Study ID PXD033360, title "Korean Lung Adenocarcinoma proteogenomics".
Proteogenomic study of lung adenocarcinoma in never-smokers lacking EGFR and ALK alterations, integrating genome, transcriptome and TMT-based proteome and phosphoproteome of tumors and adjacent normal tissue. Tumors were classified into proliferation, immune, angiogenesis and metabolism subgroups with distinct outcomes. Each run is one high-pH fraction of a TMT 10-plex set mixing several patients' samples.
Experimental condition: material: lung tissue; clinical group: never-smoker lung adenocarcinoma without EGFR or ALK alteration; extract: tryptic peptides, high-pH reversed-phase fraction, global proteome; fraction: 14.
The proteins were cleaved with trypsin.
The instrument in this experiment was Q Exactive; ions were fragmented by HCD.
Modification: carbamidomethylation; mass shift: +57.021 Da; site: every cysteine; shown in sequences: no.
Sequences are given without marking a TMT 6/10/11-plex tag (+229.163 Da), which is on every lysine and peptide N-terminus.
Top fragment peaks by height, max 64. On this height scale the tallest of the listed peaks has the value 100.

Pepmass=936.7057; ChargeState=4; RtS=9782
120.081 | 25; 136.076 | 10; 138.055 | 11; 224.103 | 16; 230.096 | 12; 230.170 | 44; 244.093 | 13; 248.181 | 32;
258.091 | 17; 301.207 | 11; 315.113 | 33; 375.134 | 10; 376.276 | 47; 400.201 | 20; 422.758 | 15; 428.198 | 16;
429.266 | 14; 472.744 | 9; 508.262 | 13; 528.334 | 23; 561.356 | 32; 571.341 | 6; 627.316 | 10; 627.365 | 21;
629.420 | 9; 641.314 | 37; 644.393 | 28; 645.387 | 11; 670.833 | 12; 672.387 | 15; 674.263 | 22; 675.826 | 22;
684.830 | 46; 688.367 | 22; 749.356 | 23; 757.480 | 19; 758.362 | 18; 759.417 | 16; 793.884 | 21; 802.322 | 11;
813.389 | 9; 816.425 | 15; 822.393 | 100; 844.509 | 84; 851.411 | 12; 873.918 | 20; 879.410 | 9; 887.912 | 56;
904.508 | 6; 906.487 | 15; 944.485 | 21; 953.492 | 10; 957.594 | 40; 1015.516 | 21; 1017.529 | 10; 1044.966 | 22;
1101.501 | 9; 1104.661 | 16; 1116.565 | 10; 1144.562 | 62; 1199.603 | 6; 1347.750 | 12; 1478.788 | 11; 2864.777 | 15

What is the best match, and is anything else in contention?
AQVCQQAEHSFAGMPCGIMDQFISLM(ox)GQK (85%); AQVCQQAEHSFAGMPCGIM(ox)DQFISLMGQK (15%)

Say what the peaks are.
120.081 immonium F
230.096 internal-PC-CO
230.170 tag ion
244.093 internal-DQ
258.091 internal-PC
301.207 b(1)
315.113 internal-PCG
375.134 internal-MDQ
376.276 y(1)
428.198 internal-PCGI
429.266 b(2)
528.334 b(3)
561.356 y(3)
641.314 b(9)++
644.393 y(4)-CH4SO
674.263 internal-PCGIMD
675.826 b(10)-H2O++
684.830 b(10)++
688.367 b(4)
749.356 b(11)-H2O++
757.480 y(5)-CH4SO
758.362 b(11)++
793.884 b(12)++
813.389 b(13)-H2O++
816.425 b(5)
822.393 b(13)++
844.509 y(6)-CH4SO
887.912 b(14)++
944.485 b(6)
957.594 y(7)-CH4SO
1015.516 b(7)
1044.966 b(17)++
1101.501 b(18)++
1104.661 y(8)-CH4SO
1116.565 a(8)
1144.562 b(8)
1347.750 y(10)-CH4SO
1478.788 y(11)-CH4SO

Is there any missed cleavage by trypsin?
Missed sites: 0.

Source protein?
Galactokinase (GALK1, P51570), residues 167 to 195.